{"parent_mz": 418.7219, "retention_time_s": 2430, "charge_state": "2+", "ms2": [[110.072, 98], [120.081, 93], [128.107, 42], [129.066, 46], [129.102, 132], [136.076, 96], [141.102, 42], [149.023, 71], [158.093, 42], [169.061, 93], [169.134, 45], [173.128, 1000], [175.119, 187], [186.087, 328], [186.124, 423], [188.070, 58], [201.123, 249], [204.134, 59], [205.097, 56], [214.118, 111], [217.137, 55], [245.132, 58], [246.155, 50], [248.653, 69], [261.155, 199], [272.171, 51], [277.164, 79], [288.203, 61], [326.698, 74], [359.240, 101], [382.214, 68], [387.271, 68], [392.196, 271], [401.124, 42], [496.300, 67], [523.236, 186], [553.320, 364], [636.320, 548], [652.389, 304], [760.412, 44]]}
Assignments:
129.102: y1-H2O
173.128: a2
186.124: y2-H2O
201.123: b2
204.134: y2
217.137: internal LM-CO
245.132: internal LM
261.155: y3
392.196: y4
523.236: y5
636.320: y6
Putative peptide: TVLMMGGK, very strong
Theoretical neutral mass: 835.4296 Da | Bonds covered: 5 of 7 | Protein: Elongation factor 2 (A0A0F7SHF5)

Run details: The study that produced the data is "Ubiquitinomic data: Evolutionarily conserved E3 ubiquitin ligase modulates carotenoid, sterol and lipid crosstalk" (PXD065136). Sample species: Phaffia rhodozyma. Sample conditions: strain: CBS 6938; genotype: wild type; material: cells; time: 12 h culture; extract: K-ε-GG ubiquitin remnant peptide enrichment. Digest: trypsin. Instrument used: Q Exactive HF-X. Fragmentation used: HCD.